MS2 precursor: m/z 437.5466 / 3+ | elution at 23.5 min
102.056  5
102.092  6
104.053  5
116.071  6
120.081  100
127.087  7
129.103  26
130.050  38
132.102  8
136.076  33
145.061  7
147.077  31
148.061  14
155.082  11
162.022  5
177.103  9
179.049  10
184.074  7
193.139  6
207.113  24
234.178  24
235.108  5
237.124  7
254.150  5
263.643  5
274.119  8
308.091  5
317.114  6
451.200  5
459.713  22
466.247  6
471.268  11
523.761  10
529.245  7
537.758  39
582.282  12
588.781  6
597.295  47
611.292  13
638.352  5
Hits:
1. FDRDNNRVGFA [0.90]
Elemental formula: C56H83N19O18
Calculated monoisotopic mass: 1309.6163 Da
Intensity explained: 35%
Cleavages seen: 4 of 10
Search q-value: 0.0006
Protein: Cathepsin D (Ctsd, P18242)
Protein positions: 395-405
Taxon: Mus musculus
Residues the ladder does not order: D2-R7, V8-G9
Interpreted peaks:
120.081	Imm-F
235.108	a2
237.124	y2
451.200	b7-NH3²⁺
459.713	b7²⁺
529.245	b9-NH3²⁺
537.758	b9²⁺
582.282	y10²⁺
611.292	b10²⁺

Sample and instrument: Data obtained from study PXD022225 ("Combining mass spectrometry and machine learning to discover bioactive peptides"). Sample source (organism): Mus musculus. The peptides were analyzed without enzymatic digestion. The experiment used HCD for fragmentation.